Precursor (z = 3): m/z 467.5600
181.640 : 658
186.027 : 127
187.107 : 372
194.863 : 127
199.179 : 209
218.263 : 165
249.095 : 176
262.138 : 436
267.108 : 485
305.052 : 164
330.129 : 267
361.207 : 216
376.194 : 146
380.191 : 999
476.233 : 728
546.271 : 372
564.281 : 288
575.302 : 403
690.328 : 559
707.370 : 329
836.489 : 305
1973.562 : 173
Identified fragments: 262.138 y2 +DK | 361.207 y3 +V | 476.233 y4 +D | 575.302 y5 +V | 690.328 y6 +D | 267.108 b2 +EH | 380.191 b3 +L | 564.281 b5 +PS | 249.095 b2-H2O | 330.129 internal-DVD
Likeliest peptide: EHLPSFDVDVDK
Match probability: 99%
Elemental formula: C62H93N15O22
Precursor error: -2.7 ppm
Explained intensity: 59%
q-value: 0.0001
Protein: Probable ferric reductase transmembrane component 8 (FRE8, Q12209)
Residues: 12-23
Taxon: Saccharomyces cerevisiae

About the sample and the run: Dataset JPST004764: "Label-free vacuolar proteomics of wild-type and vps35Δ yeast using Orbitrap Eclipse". Derived from Saccharomyces cerevisiae. Enzyme used for proteolysis: trypsin. The measurements used Orbitrap Eclipse as the mass spectrometer and HCD for fragmentation.